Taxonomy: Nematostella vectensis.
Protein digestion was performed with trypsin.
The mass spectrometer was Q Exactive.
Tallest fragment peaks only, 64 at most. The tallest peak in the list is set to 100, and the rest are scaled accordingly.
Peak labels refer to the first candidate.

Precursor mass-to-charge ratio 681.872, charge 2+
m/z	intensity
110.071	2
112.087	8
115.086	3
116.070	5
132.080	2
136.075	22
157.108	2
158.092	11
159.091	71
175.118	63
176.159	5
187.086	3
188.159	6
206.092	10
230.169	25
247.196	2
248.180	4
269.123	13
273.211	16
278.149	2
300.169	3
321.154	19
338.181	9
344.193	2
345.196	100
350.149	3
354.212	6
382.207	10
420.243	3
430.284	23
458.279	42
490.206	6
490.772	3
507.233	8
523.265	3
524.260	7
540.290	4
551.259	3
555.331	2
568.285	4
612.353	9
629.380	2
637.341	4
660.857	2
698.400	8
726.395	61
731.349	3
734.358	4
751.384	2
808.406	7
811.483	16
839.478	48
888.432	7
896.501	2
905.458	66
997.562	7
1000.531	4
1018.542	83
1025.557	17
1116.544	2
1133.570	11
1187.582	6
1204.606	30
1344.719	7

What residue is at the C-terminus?
R (arginine).

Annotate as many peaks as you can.
y1 (175.118) | y2 (338.181) | y3 (524.260) | y4 (637.341) | y5 (751.384) | y6 (808.406) | y7 (905.458) | y8 (1018.542) | b1 (345.196) | b2 (458.279) | b3 (555.331) | b4 (612.353) | b5 (726.395) | b6 (839.478) | b7 (1025.557) | y1-H2O (157.108) | y1-NH3 (158.092) | y2-NH3 (321.154) | y3-NH3 (507.233) | y5-NH3 (734.358) | y7-NH3 (888.432) | a2 (430.284) | a5 (698.400) | a6 (811.483) | a7 (997.562) | int. PGN (269.123) | int. LW (300.169) | int. WY (350.149) | int. LPGN (382.207) | int. PGNLW (568.285) | int. PGNLWY (731.349) | R-NH3 immonium (112.087) | Y immonium (136.075) | W immonium (159.091) | cleaved tag (230.169)

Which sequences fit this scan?
(+229.16)-DLPGNLWYR
Estimated probability: 99%
Runners-up: none

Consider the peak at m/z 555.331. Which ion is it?
The signal at m/z 555.331 corresponds to b3, namely the first 3 residues (DLP), charge 1+.